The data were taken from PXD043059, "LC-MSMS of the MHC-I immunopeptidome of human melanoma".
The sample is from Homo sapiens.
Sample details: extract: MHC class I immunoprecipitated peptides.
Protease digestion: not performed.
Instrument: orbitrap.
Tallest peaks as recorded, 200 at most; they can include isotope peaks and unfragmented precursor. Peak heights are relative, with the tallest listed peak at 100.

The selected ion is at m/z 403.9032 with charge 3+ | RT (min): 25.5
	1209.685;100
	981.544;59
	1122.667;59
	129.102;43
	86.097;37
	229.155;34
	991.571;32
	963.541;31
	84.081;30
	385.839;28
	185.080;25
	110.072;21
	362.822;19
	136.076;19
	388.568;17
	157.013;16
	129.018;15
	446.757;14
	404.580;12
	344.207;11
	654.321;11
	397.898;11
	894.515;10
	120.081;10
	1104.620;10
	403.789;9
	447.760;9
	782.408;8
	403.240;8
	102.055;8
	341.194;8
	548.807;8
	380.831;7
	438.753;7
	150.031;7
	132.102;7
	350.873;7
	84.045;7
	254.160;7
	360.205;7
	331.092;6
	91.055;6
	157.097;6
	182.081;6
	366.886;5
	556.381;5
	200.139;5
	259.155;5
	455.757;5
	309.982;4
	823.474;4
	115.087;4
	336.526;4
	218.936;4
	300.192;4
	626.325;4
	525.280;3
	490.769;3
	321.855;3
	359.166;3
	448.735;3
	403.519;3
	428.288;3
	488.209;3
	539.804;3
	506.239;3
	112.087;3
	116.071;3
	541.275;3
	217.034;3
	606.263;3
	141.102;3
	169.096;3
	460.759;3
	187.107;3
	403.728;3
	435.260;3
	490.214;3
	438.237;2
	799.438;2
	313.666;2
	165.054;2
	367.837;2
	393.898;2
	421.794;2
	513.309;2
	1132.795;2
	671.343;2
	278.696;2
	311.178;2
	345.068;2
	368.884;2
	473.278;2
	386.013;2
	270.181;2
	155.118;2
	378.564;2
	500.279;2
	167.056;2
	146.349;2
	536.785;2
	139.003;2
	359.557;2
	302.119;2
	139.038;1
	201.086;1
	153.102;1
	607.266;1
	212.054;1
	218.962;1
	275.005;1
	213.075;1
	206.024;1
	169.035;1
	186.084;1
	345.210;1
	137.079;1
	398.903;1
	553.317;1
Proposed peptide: SPRPSEKKAPL, almost certain
Chemical formula: C53H92N16O16
Calculated monoisotopic mass: 1208.6877 Da
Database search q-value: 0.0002
From protein: Monocarboxylate transporter 7 (SLC16A6, O15403)
Position in protein: 273-283
Organism: Homo sapiens
Marked peaks:
y1+	132.10
y2+	229.16
y3+	300.19
y4+	428.29
y5+	556.38
y5++	278.70
y8++	435.26
y9++	513.31
y10+	1122.67
b3+	341.19
b4+	438.24
b5+	525.28
b6+	654.32
b7+	782.41
b8++	455.76
b9+	981.54
b10++	539.80
y5-NH3++	270.18
y10-NH3++	553.32
b8-H2O++	446.76
b9-H2O+	963.54
a2+	157.10
a6+	626.33
p-H2O+++	397.90
immonium E-H2O	84.05
immonium K-NH3	84.08
immonium L/I	86.10
immonium E	102.06
immonium R-NH3	112.09